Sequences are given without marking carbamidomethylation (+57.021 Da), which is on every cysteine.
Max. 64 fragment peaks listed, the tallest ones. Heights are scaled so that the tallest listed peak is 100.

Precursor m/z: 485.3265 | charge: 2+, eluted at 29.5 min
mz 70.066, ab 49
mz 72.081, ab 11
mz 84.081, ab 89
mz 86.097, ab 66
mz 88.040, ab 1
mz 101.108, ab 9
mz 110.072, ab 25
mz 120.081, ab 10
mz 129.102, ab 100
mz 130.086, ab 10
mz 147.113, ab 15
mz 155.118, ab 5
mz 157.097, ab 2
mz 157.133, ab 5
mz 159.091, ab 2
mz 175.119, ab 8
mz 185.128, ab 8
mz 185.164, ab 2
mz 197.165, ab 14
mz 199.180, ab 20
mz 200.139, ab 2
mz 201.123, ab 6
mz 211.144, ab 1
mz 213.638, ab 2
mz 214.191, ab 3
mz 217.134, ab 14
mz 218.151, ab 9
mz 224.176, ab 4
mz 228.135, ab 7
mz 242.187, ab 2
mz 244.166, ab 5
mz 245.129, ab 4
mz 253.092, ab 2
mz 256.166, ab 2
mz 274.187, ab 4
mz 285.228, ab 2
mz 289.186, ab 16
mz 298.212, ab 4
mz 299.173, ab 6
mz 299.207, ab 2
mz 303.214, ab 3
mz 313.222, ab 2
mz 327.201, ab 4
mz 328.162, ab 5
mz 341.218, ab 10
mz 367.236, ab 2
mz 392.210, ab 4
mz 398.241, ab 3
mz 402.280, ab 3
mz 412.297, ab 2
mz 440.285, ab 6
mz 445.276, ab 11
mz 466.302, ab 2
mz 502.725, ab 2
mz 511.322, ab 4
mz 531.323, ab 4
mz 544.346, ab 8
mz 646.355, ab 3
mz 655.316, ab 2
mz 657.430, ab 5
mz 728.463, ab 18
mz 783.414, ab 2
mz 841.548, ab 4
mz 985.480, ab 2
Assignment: KIALVGVAAK (99%)
PTMs: none
Monoisotopic mass: 968.6383 Da
Error: +0.2 ppm
Backbone bonds with an ion: 8 of 9
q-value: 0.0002
Stretches of unproven order: G6-V7
Interpreted peaks:
72.081	immonium V
84.081	immonium K-17
86.097	immonium L/I
101.108	a1
129.102	y1-18
130.086	y1-17
147.113	y1
200.139	y2-18
201.123	y2-17
214.191	a2
218.151	y2
224.176	b2-18
228.135	int. GVA
242.187	b2
256.166	int. VGV
285.228	a3
289.186	y3
298.212	int. IAL
299.173	int. GVAA
313.222	b3
327.201	int. VGVA
341.218	int. ALVG
445.276	y5
544.346	y6
657.430	y7
728.463	y8
841.548	y9
Looks chimeric with: ILPFSDHDEVRK (3+, m/z 485.92): y2 303.214, y3 402.280, y4 531.323, y5 646.355, y6 783.414

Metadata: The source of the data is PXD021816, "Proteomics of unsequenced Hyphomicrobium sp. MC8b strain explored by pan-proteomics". The sample material stems from Hyphomicrobium sp. MC8b. Conditions of this sample: strain: MC8b; material: cells; medium: mineral minimal medium; time: exponential phase; genome: PRJEB40967. Cleaved with trypsin. Instrument | Q Exactive HF.